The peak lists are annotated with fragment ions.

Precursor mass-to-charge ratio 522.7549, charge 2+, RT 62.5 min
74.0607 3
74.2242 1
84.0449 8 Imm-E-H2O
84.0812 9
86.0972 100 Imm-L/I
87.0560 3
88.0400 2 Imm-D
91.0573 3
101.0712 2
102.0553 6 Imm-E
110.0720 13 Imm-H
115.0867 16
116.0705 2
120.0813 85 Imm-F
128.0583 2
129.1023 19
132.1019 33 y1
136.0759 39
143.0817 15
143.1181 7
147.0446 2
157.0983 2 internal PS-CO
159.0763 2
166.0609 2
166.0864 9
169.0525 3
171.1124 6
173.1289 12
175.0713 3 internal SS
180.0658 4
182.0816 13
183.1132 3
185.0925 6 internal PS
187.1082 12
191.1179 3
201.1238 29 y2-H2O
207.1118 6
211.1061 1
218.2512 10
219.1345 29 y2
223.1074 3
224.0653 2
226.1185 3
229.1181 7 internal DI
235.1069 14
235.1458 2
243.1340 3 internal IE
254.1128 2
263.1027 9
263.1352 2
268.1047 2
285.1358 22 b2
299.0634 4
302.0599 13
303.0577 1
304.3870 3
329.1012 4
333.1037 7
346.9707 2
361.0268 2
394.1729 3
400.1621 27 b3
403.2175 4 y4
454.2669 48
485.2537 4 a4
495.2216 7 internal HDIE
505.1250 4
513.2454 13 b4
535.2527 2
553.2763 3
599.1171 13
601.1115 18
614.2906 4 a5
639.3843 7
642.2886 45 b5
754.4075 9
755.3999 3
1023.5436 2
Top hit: FHDIEPSSL
Estimated confidence: 98%
Elemental formula: C47H69N11O16 | Calculated mass: 1043.4924 Da | Share of listed intensity explained: 53% | Bond coverage: 6 of 8 | Source protein: Tribbles homolog 2 (TRIB2, Q92519) | Taxon: Homo sapiens

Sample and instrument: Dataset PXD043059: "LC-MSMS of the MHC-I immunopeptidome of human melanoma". Source species: Homo sapiens. Experimental condition: extract: MHC class I immunoprecipitated peptides. Peptides analyzed as is, no protease digest. Instrument of acquisition: orbitrap.